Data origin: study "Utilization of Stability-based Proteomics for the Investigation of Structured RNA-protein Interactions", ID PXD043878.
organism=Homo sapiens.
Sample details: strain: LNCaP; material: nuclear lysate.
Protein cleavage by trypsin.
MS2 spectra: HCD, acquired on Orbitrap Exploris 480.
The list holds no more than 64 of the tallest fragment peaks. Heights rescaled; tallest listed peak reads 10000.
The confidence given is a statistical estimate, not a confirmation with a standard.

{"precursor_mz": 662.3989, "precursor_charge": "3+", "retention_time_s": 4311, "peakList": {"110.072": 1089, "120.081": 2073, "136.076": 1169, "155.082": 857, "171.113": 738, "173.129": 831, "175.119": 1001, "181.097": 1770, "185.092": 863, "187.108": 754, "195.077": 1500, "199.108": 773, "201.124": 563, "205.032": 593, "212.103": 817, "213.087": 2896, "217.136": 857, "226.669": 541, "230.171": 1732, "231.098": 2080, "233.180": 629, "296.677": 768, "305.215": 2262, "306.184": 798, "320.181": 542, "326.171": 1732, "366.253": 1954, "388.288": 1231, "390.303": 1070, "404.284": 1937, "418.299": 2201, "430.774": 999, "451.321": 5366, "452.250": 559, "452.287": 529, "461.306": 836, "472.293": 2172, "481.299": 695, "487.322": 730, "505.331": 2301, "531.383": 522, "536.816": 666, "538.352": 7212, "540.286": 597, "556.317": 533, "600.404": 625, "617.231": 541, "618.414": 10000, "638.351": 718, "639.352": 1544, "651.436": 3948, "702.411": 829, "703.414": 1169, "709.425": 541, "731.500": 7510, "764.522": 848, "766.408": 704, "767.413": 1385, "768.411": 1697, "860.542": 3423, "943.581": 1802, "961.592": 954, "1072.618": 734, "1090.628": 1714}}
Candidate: [+304.2071]-VTLLETEMLLSK[+304.2071]
Assignment confidence: firm, 99%
Alternatives: none
Modifications: a TMTpro tag on the N-terminus and a TMTpro tag on K12
Formula: C77[13C]14H159N15[15N]4O26S
Monoisotopic mass: 1984.1775 Da
Mass error: -1.3 ppm
Matched intensity: 56%
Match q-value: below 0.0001
Protein match: Centrosomal protein of 44 kDa (CEP44, Q9C0F1)
Position in protein: 283-294
Neutral mass: 1984.175 Da
Order not fixed by the main ion series: none
Labelled peaks: 173.129 [internal LS-CO], 201.124 [internal LS], 213.087 [internal ET-H2O], 231.098 [internal ET], 305.215 [whole tag], 404.284 [b1], 451.321 [y1], 487.322 [b2-H2O], 505.331 [b2], 538.352 [y2], 600.404 [b3-H2O], 618.414 [b3], 651.436 [y3], 731.500 [b4], 764.522 [y4], 860.542 [b5], 943.581 [b6-H2O], 961.592 [b6], 1072.618 [b7-H2O], 1090.628 [b7]